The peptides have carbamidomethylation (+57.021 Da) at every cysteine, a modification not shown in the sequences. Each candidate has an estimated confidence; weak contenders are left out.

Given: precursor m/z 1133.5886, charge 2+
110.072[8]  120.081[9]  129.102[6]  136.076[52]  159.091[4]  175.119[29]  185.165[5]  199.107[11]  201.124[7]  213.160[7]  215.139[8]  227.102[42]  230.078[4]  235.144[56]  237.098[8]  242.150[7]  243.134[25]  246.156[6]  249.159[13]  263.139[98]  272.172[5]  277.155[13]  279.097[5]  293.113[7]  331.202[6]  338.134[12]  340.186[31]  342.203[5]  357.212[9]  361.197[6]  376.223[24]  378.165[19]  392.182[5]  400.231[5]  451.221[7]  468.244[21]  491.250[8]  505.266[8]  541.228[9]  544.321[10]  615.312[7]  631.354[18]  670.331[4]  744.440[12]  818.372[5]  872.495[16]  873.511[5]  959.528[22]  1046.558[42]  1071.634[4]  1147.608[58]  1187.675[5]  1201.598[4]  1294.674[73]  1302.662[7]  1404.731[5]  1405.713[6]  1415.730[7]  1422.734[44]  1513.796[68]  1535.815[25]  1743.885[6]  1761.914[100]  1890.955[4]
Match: YIVDYVPNDTNTNVVATLVR - strong
Error: -0.6 ppm | Matched intensity: 19% | Source protein: LOW QUALITY PROTEIN: eIF-2-alpha kinase activator GCN1 (LOC118266886, A0A9R0EI93) | Measured neutral mass: 2265.163 Da
Ions assigned:
| m/z | ion |
|---|---|
| 175.119 | y1 |
| 1187.675 | y11 |
| 1513.796 | y14 |
| 1890.955 | y17 |
| 277.155 | b2 |
| 376.223 | b3 |
| 491.250 | b4 |
| 249.159 | a2 |
| 136.076 | imm(Y) |

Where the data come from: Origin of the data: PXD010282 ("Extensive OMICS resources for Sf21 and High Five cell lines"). Species listed for the study: Spodoptera frugiperda and Trichoplusia ni. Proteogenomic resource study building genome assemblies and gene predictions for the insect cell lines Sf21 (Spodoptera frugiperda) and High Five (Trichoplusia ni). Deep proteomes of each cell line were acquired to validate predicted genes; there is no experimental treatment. Sample details: strain: Sf21; material: cells; extract: tryptic peptides, high pH reversed-phase prefractionated; method: MaxQuant Andromeda peak list, HCD FTMS. Digestion enzyme: trypsin. The peak lists were processed by MaxQuant, which moves fragments of known charge to their 1+ m/z.